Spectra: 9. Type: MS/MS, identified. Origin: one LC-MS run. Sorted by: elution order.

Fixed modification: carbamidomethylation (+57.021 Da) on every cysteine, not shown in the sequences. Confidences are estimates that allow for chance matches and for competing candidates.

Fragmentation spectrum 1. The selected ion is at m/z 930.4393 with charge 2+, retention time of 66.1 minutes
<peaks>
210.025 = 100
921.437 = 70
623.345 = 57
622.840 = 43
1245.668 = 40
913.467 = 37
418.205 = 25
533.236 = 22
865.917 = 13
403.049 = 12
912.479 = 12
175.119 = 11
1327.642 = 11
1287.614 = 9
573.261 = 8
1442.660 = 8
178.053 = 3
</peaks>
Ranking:
1) EGRTEPTTGVALDDNER, highly likely, 90%
Modified residues: none; Matched intensity: 37%; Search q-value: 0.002; Protein: Helicase HerA central domain-containing protein (PP_4448, Q88EL4)
Annotated peaks: 921.44 -> prec-18(2+), 418.21 -> y3, 533.24 -> y4, 865.92 -> y16(2+), 175.12 -> y1, 1327.64 -> b13, 1287.61 -> y12, 573.26 -> b5, 1442.66 -> b14

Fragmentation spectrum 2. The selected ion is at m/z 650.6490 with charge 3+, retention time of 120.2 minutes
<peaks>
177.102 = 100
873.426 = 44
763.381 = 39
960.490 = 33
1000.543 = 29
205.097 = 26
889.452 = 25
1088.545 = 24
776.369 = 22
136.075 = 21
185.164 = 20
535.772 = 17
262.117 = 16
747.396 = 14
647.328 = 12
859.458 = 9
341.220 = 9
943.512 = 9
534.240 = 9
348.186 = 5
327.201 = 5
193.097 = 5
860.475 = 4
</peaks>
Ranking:
1) GFGYSVDSHGPVASLQSGGK, highly likely, 90%
Modified residues: none; Matched intensity: 61%; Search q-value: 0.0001; Protein: 3-phosphoshikimate 1-carboxyvinyltransferase (aroA, Q88M05)
Annotated peaks: 177.10 -> a2, 873.43 -> y18(2+), 763.38 -> y16(2+), 1000.54 -> y11, 205.10 -> b2, 136.08 -> immonium Y, 262.12 -> b3, 747.40 -> y8, 943.51 -> y10, 348.19 -> y4

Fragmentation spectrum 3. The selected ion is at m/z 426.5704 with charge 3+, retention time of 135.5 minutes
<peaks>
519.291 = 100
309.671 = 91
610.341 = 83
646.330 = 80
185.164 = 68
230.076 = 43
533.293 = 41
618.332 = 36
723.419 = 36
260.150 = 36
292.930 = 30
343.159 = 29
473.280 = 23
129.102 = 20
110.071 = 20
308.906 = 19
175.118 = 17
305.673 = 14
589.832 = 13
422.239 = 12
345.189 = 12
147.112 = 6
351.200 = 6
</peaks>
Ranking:
1) AGDRFVIPAGFK, highly likely, 90%
Modified residues: none; Matched intensity: 36%; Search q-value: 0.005; Protein: (S)-ureidoglycine aminohydrolase cupin domain-containing protein (PP_5279, Q88CA2)
Annotated peaks: 519.29 -> y5, 646.33 -> b6, 618.33 -> a6, 260.15 -> y5(2+), 129.10 -> y1-18, 422.24 -> y4, 147.11 -> y1, 351.20 -> y3

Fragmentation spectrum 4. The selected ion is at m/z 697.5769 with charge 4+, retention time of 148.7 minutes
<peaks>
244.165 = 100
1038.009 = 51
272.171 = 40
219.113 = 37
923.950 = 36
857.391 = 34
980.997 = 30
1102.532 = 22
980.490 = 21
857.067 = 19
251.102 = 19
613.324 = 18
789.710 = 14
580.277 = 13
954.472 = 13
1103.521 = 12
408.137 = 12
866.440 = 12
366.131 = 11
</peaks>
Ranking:
1) AFSDYEDLDDNYQKRPSAWIEPK, highly likely, 90%
Modified residues: none; Matched intensity: 69%; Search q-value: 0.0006; Protein: Glucans biosynthesis protein G (opgG, Q88D03)
Annotated peaks: 244.17 -> y2, 1038.01 -> y17(2+), 219.11 -> b2, 923.95 -> y15(2+), 981.00 -> y16(2+) 13C, 1102.53 -> y18(2+), 980.49 -> y16(2+), 857.07 -> y21(3+), 789.71 -> y19(3+), 408.14 -> internal DYE, 866.44 -> y14(2+)

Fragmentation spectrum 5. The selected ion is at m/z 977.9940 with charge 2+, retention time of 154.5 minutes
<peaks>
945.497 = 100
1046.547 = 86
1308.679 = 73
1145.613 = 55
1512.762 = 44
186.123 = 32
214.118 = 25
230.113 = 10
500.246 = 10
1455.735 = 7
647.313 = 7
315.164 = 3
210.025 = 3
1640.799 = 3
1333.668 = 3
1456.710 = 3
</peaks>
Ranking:
1) NVTQGFYVTPSLSGETVR, highly likely, 90%
Modified residues: none; Matched intensity: 98%; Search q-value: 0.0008; Protein: Uncharacterized protein (PP_4115, Q88FI1)
Annotated peaks: 945.50 -> y9, 1046.55 -> y10, 1308.68 -> y12, 1145.61 -> y11, 1512.76 -> y14, 186.12 -> a2, 214.12 -> b2, 230.11 -> internal TQ, 500.25 -> b5, 1455.74 -> y13, 647.31 -> b6, 315.16 -> b3

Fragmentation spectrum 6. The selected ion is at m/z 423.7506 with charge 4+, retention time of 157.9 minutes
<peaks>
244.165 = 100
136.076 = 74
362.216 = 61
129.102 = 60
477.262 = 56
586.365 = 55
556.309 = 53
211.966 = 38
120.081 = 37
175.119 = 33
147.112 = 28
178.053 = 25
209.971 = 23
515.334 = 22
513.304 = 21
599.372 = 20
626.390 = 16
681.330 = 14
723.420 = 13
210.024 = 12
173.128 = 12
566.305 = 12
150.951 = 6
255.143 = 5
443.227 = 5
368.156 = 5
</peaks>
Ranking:
1) GKIVDLLTEHAAAVVR, highly likely, 90%
Modified residues: none; Matched intensity: 35%; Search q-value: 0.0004; Protein: Adenylosuccinate synthetase (purA, Q88DD8)
Annotated peaks: 362.22 -> y7(2+), 477.26 -> y9(2+), 586.37 -> y6, 175.12 -> y1, 515.33 -> y5, 513.30 -> b5, 626.39 -> b6, 723.42 -> y7, 368.16 -> internal TEH

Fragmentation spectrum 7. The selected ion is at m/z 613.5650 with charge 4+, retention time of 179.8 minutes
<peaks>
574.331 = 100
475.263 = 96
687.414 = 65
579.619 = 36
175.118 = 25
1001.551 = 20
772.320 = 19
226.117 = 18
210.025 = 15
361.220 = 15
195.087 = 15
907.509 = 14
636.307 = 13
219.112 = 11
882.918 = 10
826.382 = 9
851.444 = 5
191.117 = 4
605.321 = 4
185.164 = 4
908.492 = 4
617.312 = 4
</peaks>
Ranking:
1) HGVTFDDLSHMKPDALLVNVSR, highly likely, 90%
Modified residues: none; Matched intensity: 70%; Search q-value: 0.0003; Protein: D-isomer specific 2-hydroxyacid dehydrogenase family protein (PP_2533, Q88JW4)
Annotated peaks: 574.33 -> y5, 475.26 -> y4, 687.41 -> y6, 175.12 -> y1, 772.32 -> b7, 361.22 -> y3, 195.09 -> b2, 882.92 -> b16(2+), 826.38 -> b15(2+)

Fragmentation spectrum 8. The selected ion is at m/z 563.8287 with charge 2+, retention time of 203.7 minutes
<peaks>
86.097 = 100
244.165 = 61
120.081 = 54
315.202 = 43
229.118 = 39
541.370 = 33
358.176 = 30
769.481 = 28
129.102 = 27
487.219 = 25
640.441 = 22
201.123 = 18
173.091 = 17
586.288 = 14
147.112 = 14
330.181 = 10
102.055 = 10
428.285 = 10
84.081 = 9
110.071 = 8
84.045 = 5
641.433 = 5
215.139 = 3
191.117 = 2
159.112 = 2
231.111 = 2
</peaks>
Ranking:
1) [Gln->pyro-Glu]-QFVEVIIAPK, almost certain, 99%
Modified residues: cyclisation to pyroglutamate on the N-terminus; Matched intensity: 94%; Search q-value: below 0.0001; Protein: Bifunctional purine biosynthesis protein PurH (purH, Q88DK3)
Annotated peaks: 86.10 -> immonium L/I, 244.17 -> y2, 120.08 -> immonium F, 315.20 -> y3, 229.12 -> internal VE, 541.37 -> y5, 358.18 -> b3, 769.48 -> y7, 129.10 -> y1-18, 487.22 -> b4, 640.44 -> y6, 201.12 -> internal VE-28, 586.29 -> b5, 147.11 -> y1, 330.18 -> a3, 102.06 -> immonium E, 428.29 -> y4, 84.08 -> immonium K-17, 84.05 -> a1, 231.11 -> a2

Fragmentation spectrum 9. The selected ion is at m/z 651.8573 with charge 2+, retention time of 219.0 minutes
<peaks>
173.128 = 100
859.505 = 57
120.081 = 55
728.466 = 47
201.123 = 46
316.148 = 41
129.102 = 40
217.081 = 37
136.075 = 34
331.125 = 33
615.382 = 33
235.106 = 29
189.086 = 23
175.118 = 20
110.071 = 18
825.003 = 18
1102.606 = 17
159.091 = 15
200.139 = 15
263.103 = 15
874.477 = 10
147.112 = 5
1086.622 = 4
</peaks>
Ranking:
1) SENLMIVDLLR, almost certain, 99%
Modified residues: none; Matched intensity: 36%; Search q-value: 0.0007; Protein: aminodeoxychorismate synthase (pabB, Q88KG1)
Annotated peaks: 859.51 -> y7, 728.47 -> y6, 217.08 -> b2, 331.13 -> b3, 615.38 -> y5, 189.09 -> a2, 175.12 -> y1, 1086.62 -> y9

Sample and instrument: The sample derives from Pseudomonas putida KT2440. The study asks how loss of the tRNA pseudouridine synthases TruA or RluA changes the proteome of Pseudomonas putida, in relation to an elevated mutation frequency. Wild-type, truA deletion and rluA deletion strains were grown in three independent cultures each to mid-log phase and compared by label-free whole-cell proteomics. enzyme=trypsin. Instrument used: LTQ Orbitrap XL.